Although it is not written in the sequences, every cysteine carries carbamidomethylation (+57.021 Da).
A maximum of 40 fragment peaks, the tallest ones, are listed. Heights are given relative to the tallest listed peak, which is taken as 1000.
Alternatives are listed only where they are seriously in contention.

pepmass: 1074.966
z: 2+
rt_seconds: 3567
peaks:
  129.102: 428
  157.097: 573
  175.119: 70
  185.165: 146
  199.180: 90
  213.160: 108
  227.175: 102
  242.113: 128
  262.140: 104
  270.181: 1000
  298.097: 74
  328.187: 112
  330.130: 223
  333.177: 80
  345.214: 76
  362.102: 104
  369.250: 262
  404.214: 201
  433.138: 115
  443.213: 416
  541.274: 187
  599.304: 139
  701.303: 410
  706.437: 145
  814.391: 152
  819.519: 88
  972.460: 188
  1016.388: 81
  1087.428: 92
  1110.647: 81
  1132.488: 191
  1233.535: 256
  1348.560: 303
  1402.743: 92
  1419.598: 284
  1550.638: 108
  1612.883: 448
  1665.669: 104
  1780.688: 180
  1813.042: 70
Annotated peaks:
262.140,y2
333.177,y3
404.214,y4
541.274,y5
701.303,y6
814.391,y7
972.460,y9
1132.488,y10
1233.535,y11
1348.560,y12
1419.598,y13
1550.638,y14
1665.669,y15
1780.688,y16
157.097,b1
270.181,b2
369.250,b3
599.304,b5
129.102,a1
185.165,int LV-CO
213.160,int LV
298.097,int CH
328.187,int LVD
330.130,int VDD
362.102,int DDM
433.138,int DDMA
443.213,int LVDD
Top candidate: (carb)-ILVDDMADTCGTICHAADK, probable
PTMs: carbamylation on the N-terminus | Molecular formula: C86H141N25O33S3 | Theoretical neutral mass: 2147.9286 Da | Order taken from the database: G11-T12, D18-K19

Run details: Organism: Homo sapiens. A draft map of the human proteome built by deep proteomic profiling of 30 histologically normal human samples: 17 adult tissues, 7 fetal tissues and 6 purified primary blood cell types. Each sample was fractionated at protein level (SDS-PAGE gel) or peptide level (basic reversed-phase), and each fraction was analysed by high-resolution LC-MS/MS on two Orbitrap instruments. Recorded for this sample: clinical group: histologically normal; time: adult; material: monocytes; extract: basic reversed-phase peptide fractionation; method: basic reversed-phase fractionation, LTQ Orbitrap Elite; fraction: 17. Fragmentation method: HCD.